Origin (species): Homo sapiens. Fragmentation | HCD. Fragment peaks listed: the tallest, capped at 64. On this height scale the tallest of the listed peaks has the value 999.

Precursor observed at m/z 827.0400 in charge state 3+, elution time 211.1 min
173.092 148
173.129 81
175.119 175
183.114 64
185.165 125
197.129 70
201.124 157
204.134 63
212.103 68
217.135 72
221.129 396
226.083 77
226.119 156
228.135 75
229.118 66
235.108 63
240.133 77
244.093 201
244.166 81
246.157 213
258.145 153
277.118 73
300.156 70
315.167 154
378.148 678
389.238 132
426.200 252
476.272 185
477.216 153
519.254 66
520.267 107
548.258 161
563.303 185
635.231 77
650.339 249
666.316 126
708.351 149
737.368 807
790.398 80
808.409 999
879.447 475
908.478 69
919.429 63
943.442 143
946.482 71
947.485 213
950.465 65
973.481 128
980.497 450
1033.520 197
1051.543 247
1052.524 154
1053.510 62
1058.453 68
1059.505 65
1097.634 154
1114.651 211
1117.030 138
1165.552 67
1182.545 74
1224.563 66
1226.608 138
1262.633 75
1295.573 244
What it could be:
  [Acetyl]-C[Carbamidomethyl]YVALDFEQEMATAASSSSLEK [strong, 90%]
Precursor error: +2.1 ppm
Measured neutral mass: 2478.098 Da
Order not fixed by the main ion series: C1-E10, L20-K22
Ions assigned:
173.092 148 none
173.129 81 none
175.119 175 none
183.114 64 none
185.165 125 none
197.129 70 none
201.124 157 none
204.134 63 none
212.103 68 none
217.135 72 none
221.129 396 none
226.083 77 none
226.119 156 none
228.135 75 none
229.118 66 none
235.108 63 none
240.133 77 none
244.093 201 none
244.166 81 none
246.157 213 none
258.145 153 y2-H2O
277.118 73 none
300.156 70 int ALD
315.167 154 int ATAA
378.148 678 none
389.238 132 y3
426.200 252 none
476.272 185 y4
477.216 153 none
519.254 66 none
520.267 107 none
548.258 161 none
563.303 185 y5
635.231 77 none
650.339 249 y6
666.316 126 none
708.351 149 none
737.368 807 y7
790.398 80 y8-H2O
808.409 999 y8
879.447 475 y9
908.478 69 none
919.429 63 none
943.442 143 none
946.482 71 none
947.485 213 none
950.465 65 none
973.481 128 none
980.497 450 y10
1033.520 197 y11-H2O
1051.543 247 y11
1052.524 154 none
1053.510 62 none
1058.453 68 none
1059.505 65 none
1097.634 154 none
1114.651 211 none
1117.030 138 none
1165.552 67 y12-NH3
1182.545 74 y12
1224.563 66 none
1226.608 138 none
1262.633 75 none
1295.573 244 none